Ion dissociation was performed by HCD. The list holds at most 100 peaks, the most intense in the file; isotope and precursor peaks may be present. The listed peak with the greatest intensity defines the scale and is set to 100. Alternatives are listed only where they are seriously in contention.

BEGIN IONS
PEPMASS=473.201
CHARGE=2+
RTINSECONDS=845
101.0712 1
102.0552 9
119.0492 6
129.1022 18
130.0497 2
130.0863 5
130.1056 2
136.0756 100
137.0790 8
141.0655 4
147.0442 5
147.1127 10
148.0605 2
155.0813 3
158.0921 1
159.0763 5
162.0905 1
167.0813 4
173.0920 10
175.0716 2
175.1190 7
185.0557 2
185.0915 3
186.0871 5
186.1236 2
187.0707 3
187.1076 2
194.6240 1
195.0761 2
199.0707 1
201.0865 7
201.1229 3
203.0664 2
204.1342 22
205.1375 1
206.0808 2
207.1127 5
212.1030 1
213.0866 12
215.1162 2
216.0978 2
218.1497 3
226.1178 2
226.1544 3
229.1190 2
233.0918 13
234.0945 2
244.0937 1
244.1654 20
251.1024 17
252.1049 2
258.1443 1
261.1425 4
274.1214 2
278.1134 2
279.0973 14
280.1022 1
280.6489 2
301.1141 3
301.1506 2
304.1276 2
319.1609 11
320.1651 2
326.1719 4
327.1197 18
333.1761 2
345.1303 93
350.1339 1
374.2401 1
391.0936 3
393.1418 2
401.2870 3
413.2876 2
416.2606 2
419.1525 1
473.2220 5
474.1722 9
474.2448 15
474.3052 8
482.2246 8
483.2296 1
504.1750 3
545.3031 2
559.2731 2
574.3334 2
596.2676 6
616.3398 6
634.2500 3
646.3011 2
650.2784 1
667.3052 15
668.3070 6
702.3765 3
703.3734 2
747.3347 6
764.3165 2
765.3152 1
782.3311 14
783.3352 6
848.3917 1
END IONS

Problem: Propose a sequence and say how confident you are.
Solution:
1. YDANYDGK: confident, 99%

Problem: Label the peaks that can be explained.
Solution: 136.0756 Imm-Y, 204.1342 y2, 129.1022 y1-H2O, 251.1024 a2, 667.3052 y6, 782.3311 y7, 279.0973 b2, 319.1609 y3, 147.1127 y1, 482.2246 y4, 137.0790 Imm-Y iso1, 783.3352 y7 iso1, 668.3070 y6 iso1, 596.2676 y5, 130.0863 y1-NH3, 301.1141 DAN internal, 186.1236 y2-H2O, 187.1076 y2-NH3, 301.1506 y3-H2O, 252.1049 a2 iso1, 130.1056 y1-H2O iso1, 764.3165 y7-H2O, 393.1418 NYD internal, 320.1651 y3 iso1, 483.2296 y4 iso1, 280.1022 b2 iso1, 765.3152 y7-H2O iso1, 350.1339 b3, 205.1375 y2 iso1, 650.2784 y6-NH3

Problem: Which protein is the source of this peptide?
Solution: Microtubule-associated protein RP/EB family member 2 (MAPRE2, Q15555), residues 158 to 165.

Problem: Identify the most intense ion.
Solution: m/z 136.0756: Imm-Y, the immonium ion of tyrosine.

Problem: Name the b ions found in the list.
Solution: b2 and b3.

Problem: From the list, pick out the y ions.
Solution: y1, y2, y3, y4, y5, y6 and y7.